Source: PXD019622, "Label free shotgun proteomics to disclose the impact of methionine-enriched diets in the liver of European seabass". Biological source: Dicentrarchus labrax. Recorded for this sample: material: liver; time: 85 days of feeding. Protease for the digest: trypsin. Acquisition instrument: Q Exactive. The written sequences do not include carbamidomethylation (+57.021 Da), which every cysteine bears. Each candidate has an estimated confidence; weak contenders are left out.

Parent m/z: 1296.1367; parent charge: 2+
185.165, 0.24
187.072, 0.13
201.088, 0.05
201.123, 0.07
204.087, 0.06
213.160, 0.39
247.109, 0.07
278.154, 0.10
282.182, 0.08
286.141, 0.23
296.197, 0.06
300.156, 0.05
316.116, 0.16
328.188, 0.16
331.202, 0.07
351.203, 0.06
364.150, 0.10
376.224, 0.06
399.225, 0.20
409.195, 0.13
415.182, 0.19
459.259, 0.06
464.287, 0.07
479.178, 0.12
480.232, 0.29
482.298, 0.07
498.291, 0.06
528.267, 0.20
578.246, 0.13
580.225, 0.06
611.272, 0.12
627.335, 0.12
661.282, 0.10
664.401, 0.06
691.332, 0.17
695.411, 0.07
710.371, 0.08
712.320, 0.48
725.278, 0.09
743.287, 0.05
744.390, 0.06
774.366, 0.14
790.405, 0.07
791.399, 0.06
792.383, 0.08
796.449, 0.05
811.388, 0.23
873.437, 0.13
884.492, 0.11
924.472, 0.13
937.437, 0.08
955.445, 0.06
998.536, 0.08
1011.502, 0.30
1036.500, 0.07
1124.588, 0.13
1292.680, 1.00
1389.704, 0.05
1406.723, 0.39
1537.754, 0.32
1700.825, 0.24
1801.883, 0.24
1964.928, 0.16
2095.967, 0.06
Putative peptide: VLVDAEYTYMNPALSLVTMAMMK
Estimated probability: 0.99
Modified residues: none
Formula: C115H187N25O34S4
Mass error: +1.3 ppm
Matched intensity: 75%
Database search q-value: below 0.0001
From protein: Proline dehydrogenase (PRODH2, E6ZH40)
Measured neutral mass: 2590.259 Da
Peak identities: 185.165 a2, 187.072 internal-DA, 201.088 internal-AE, 201.123 internal-LS, 213.160 b2, 278.154 y2, 282.182 internal-PAL, 286.141 internal-VDA, 316.116 internal-DAE, 328.188 internal-LVD, 364.150 internal-AEY, 399.225 internal-LVDA, 409.195 y3, 415.182 internal-VDAE, 479.178 internal-DAEY, 480.232 y4, 482.298 internal-PALSL, 498.291 b5, 611.272 y5, 627.335 b6, 712.320 y6, 790.405 b7, 811.388 y7, 873.437 b8-H2O, 924.472 y8, 1011.502 y9, 1036.500 b9-H2O, 1124.588 y10, 1292.680 y12, 1389.704 y13-NH3, 1406.723 y13, 1537.754 y14, 1700.825 y15, 1801.883 y16, 1964.928 y17